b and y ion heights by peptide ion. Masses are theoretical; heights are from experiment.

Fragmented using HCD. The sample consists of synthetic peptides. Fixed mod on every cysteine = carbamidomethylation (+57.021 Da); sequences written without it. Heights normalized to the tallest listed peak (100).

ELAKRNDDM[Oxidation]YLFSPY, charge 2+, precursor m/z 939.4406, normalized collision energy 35
182.081	5	y1
243.134	6	b2
279.134	100	y2
314.171	1	b3
366.166	16	y3
414.222	1	b7++
471.736	2	b8++
545.253	3	b9++
598.367	2	b5
626.785	4	b10++
683.327	2	b11++
712.410	1	b6
756.861	1	b12++
800.377	1	b13++
827.437	5	b7
942.464	12	b8
1089.499	2	b9
1252.563	2	b10
1365.647	3	b11
1512.715	2	b12
1564.710	1	y12
1599.747	2	b13

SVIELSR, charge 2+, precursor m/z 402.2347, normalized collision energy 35
175.119	17	y1
187.108	24	b2
262.151	7	y2
300.192	1	b3
309.184	1	y5++
375.235	38	y3
504.278	59	y4
617.362	100	y5
716.430	1	y6

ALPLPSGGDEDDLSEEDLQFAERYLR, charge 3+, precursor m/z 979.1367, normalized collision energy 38
175.119	61	y1
185.128	37	b2
282.181	59	b3
288.203	7	y2
304.187	4	y4++
451.266	21	y3
477.761	3	y7++
541.791	6	y8++
598.333	98	y9++
607.367	18	y4
655.846	15	y10++
720.367	24	y11++
784.889	5	y12++
828.405	28	y13++
884.947	100	y14++
942.460	68	y15++
954.516	6	y7
999.974	25	y16++
1064.495	38	y17++
1082.574	5	y8
1122.009	10	y18++
1150.519	11	y19++
1179.030	34	y20++
1195.658	26	y9
1222.546	49	y21++
1271.072	61	y22++
1310.685	5	y10
1439.728	4	y11

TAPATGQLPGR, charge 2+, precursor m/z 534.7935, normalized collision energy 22
173.092	3	b2
175.119	1	y1
232.140	1	y2
270.145	1	b3
329.193	2	y3
341.182	1	b4
364.706	1	y7++
400.225	1	y8++
442.230	1	b5
442.277	1	y4
448.751	100	y9++
484.270	1	y10++
499.251	1	b6
570.336	1	y5
627.357	2	y6
728.405	2	y7
740.394	1	b8
799.442	1	y8
896.495	4	y9

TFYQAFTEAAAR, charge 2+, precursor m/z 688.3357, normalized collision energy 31
175.119	7	y1
246.156	4	y2
249.123	52	b2
317.193	5	y3
388.230	14	y4
412.187	9	b3
482.746	1	y9++
517.273	12	y5
540.245	4	b4
564.278	2	y10++
611.282	4	b5
618.321	34	y6
765.389	65	y7
836.426	100	y8
859.398	1	b7
964.485	48	y9
1127.548	49	y10
1274.616	1	y11

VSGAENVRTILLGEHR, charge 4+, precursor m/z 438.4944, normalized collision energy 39
156.593	3	y2++
175.119	87	y1
187.108	13	b2
249.625	5	y4++
306.167	6	y5++
312.178	100	y2
441.220	10	y3
498.242	98	y4
547.825	6	y9++
551.301	5	y15+++
597.359	11	y10++
611.326	72	y5
654.381	29	y11++
718.902	35	y12++
724.410	47	y6
754.421	21	y13++
782.931	21	y14++
837.494	8	y7
914.469	2	b9
938.542	14	y8